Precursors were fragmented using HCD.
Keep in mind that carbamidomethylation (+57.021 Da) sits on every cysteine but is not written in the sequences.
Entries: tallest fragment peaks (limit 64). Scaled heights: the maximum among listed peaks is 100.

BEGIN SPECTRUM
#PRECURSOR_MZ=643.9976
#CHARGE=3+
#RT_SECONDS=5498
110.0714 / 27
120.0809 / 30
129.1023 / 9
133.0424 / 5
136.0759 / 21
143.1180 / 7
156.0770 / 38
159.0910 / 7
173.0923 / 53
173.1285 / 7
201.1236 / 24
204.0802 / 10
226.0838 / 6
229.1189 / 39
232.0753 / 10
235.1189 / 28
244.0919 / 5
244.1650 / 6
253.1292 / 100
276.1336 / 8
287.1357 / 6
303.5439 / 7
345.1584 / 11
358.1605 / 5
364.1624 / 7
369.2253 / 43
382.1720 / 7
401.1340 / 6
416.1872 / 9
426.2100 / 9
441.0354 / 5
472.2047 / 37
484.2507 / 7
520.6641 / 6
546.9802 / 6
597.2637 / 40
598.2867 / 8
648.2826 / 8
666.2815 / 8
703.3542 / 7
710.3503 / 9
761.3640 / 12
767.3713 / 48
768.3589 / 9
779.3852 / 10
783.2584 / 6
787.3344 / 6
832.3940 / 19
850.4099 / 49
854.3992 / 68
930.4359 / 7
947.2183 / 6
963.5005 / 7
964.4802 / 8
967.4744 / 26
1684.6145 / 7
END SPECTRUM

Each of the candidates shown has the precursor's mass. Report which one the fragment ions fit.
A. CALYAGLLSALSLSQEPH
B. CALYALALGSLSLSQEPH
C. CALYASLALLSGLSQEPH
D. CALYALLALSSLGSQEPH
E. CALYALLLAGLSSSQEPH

C

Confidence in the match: 0.99
Peaks accounted for: imm. H (110.07); a1+ (133.04); imm. Y (136.08); y1+ (156.08); internal SL-CO (173.13); internal SL (201.12); a2+ (204.08); b2+ (232.08); y2-H2O+ (235.12); y2+ (253.13); b3+ (345.16); y3-H2O+ (364.16); y3+ (382.17); y9++ (484.25); y5+ (597.26); b6-H2O+ (648.28); b6+ (666.28); y6+ (710.35); b7-H2O+ (761.36); y7+ (767.37); b7+ (779.39); b8-H2O+ (832.39); b8+ (850.41); y8+ (854.40); b9+ (963.50); y9+ (967.47)